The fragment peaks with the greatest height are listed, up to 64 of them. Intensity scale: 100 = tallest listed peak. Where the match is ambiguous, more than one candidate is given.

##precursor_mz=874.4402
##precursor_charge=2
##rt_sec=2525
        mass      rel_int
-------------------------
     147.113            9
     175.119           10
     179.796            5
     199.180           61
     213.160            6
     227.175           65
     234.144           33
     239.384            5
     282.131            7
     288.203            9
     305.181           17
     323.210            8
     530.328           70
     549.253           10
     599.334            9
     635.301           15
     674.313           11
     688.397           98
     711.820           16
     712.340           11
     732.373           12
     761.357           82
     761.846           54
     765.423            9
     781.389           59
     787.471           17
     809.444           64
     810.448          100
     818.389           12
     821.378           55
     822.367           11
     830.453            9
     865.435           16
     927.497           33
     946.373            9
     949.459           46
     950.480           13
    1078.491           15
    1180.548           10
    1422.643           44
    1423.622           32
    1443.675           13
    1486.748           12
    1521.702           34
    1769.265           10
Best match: IIVGDATEKGESQDASK
Confidence in the match: 0.99
Modifications: none; Molecular formula: C72H122N20O30; Theoretical neutral mass: 1746.8636 Da; Mass error: +1.3 ppm; Share of listed intensity explained: 39%; Backbone bonds with an ion: 8 of 16; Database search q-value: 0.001; Precursor neutral mass: 1746.866 Da
Interpreted peaks: y1 at 147.113 | y2 at 234.144 | y3 at 305.181 | y6 at 635.301 | y9 at 949.459 | y10 at 1078.491 | y14 at 1422.643 | y14++ at 711.820 | y15 at 1521.702 | y15++ at 761.357 | b2 at 227.175 | b14 at 1443.675 | y13-H2O++ at 674.313 | a2 at 199.180 | precursor-H2O++ at 865.435 | int IV at 213.160

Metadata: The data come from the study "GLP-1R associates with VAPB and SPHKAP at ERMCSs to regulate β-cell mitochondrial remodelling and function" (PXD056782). The sample material stems from Rattus norvegicus. Experimental condition: material: beta cell line (insulinoma cells); extract: anti-FLAG co-immunoprecipitate, on-bead tryptic digest. The proteins underwent trypsin digestion. Fragmentation was carried out by HCD, with Q Exactive as the instrument.